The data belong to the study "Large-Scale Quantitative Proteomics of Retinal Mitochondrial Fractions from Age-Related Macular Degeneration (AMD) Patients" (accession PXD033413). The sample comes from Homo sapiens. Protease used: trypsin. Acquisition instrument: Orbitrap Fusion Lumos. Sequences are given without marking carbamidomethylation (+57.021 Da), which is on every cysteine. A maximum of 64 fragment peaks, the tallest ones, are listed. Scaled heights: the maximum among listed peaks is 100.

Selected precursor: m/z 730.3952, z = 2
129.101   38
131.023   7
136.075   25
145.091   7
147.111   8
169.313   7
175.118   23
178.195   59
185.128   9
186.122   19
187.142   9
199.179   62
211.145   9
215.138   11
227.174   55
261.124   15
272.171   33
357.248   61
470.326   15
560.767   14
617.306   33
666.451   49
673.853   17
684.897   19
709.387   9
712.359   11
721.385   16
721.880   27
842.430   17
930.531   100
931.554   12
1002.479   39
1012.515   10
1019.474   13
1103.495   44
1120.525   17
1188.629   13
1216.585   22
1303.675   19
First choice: LLLTCCSALRPR
ID confidence: firm, 99%
Mass error: -2.8 ppm | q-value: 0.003 | Protein: Transmembrane protein 176A (TMEM176A, Q96HP8) | Protein positions: 32-43 | Organism: Homo sapiens | Neutral mass: 1458.776 Da | Stretches of unproven order: C5-R10
Peaks accounted for: y1+ +R 175.118, y2+ +P 272.171, y8+ 1019.474, y9+ +T 1120.525, y9++ 560.767, y10++ +L 617.306, y11++ +L 673.853, b2+ +LL 227.174, b10+ 1188.629, y7-NH3+ 842.430, y9-NH3+ 1103.495, y10-NH3+ 1216.585, a2+ 199.179, precursor-H2O++ 721.385, precursor-NH3++ 721.880, internal-AL 185.128, internal-LT-CO 187.142, internal-LT 215.138